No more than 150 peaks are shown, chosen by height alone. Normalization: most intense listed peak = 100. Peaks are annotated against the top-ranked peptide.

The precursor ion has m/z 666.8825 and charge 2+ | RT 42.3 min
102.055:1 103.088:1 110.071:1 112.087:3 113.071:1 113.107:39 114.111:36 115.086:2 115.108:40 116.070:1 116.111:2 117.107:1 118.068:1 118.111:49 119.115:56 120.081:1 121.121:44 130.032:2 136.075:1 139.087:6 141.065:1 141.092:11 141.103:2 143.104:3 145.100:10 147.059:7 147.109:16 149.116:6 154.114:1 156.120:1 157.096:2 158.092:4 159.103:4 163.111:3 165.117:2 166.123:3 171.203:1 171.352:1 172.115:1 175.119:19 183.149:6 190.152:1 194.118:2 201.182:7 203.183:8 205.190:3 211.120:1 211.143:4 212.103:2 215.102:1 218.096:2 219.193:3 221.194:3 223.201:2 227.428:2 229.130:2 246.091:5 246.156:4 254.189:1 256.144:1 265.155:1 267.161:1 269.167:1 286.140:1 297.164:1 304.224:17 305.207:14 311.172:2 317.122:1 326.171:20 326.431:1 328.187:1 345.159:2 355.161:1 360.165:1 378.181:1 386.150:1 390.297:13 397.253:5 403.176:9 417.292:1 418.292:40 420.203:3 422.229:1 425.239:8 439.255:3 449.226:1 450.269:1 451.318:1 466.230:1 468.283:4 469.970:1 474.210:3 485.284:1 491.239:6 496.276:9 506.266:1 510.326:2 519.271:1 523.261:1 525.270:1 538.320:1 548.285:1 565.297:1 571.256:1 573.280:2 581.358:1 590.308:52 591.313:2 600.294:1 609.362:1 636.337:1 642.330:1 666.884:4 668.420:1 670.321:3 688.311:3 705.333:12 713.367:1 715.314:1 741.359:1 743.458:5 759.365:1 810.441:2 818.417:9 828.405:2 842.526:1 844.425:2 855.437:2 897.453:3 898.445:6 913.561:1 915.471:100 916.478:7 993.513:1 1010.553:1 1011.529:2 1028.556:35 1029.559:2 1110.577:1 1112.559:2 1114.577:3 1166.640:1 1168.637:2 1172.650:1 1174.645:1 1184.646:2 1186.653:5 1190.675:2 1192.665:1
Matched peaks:
175.119	y1 +R
246.156	y2 +A
420.203	y3 +C(+71.04)
491.239	y4 +A
590.308	y5 +V
705.333	y6 +D
818.417	y7 +L
915.471	y8 +P
418.292	b1 +(+304.21)-L
743.458	b4 +PLD
842.526	b5 +V
913.561	b6 +A
158.092	y1-NH3
229.130	y2-NH3
403.176	y3-NH3
474.210	y4-NH3
573.280	y5-NH3
688.311	y6-NH3
897.453	y8-H2O
898.445	y8-NH3
390.297	a1
666.884	precursor++
183.149	int. PL-CO
211.143	int. PL
215.102	int. DV
218.096	int. AC(+71.04)-CO
246.091	int. AC(+71.04)
286.140	int. DVA
326.171	int. PLD
328.187	int. LDV
345.159	int. VAC(+71.04)
425.239	int. PLDV
496.276	int. PLDVA
670.321	int. PLDVAC(+71.04)
112.087	R-NH3 immonium
113.107	tag reporter
114.111	tag reporter
115.108	tag reporter
116.111	tag reporter
117.107	tag reporter
118.111	tag reporter
119.115	tag reporter
121.121	tag reporter
591.313	y5 isotope
916.478	y8 isotope
Proposed sequence: (+304.21)-LPLDVAC(+71.04)AR
Match confidence: strong, 90%
Formula: C51[13C]7H101N16[15N]O16S
Calculated mass: 1331.7538 Da
Explained intensity: 70%
Cleavages seen: 8 of 8
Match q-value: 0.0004
Measured neutral mass: 1331.750 Da
Order not fixed by the main ion series: none

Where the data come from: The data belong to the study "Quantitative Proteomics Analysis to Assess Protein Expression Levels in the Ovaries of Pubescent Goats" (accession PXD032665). Sample source (organism): Capra hircus. Conditions of this sample: strain: Anhui white goat; material: ovary; itraq mix: prepubertal and pubertal ovaries. Proteins were cut into peptides with trypsin. Recorded on Q Exactive HF.